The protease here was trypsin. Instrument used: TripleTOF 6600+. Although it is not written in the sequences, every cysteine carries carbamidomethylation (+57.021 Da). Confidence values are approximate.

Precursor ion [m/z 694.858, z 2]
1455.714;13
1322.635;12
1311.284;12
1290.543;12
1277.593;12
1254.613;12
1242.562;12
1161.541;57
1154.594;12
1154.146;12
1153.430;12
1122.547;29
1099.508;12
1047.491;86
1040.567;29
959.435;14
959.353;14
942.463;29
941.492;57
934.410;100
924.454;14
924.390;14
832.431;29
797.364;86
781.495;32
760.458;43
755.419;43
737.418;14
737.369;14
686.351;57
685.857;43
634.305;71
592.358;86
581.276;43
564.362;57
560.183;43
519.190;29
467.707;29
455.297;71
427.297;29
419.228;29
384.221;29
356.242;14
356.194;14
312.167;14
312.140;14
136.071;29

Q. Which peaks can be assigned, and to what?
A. 634.305 = y5 | 797.364 = y6 +Y | 934.410 = y7 +H | 467.707 = y7 2+ | 1047.491 = y8 +L | 1161.541 = y9 +N | 581.276 = y9 2+ | 455.297 = b4 | 592.358 = b5 +H | 755.419 = b6 +Y | 941.492 = b8 +AD | 737.418 = b6-H2O | 924.454 = b8-NH3 | 564.362 = a5 | 685.857 = p-H2O 2+ | 686.351 = p-NH3 2+

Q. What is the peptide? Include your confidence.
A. {"VKNLHYADCLR": "high, 99%"}

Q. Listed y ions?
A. y5, y6, y7, y8 and y9.

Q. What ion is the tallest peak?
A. The annotation at m/z 934.410 is y7, which stands for the last 7 residues (HYADCLR), charge 1+.

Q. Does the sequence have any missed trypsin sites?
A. The sequence shows 1: after K2.

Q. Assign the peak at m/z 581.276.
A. That peak, m/z 581.276, is y9 2+: the last 9 residues (NLHYADCLR), charge 2+.